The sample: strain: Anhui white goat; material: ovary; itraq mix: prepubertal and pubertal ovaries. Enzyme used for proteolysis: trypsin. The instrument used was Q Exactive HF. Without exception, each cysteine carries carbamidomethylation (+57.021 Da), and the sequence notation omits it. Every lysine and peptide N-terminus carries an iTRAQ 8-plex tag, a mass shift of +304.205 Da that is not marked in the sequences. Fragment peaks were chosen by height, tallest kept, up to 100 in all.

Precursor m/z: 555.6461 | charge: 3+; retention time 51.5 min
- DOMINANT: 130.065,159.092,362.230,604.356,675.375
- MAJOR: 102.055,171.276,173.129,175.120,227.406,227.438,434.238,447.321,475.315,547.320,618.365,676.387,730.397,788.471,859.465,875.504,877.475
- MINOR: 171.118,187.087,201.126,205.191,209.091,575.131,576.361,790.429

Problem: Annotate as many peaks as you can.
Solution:
- y1, 175.12
- y4, 434.24
- y5, 547.32
- y6, 618.37
- y7, 675.38
- y8, 788.47
- y9, 875.50
- b1, 362.23
- b2, 475.32
- b3, 604.36
- b4, 790.43
- b5, 877.48
- b5-H2O, 859.47
- a2, 447.32
- a3, 576.36
- SL-CO internal, 173.13
- SL internal, 201.13
- imm E, 102.06
- imm W, 159.09

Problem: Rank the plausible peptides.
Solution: GLEWSLGAISTAR
Match probability: 99%

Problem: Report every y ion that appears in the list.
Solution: y1, y4, y5, y6, y7, y8 and y9.

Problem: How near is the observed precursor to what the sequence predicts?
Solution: The theoretical m/z is 555.6473, which gives an error of -2.1 ppm.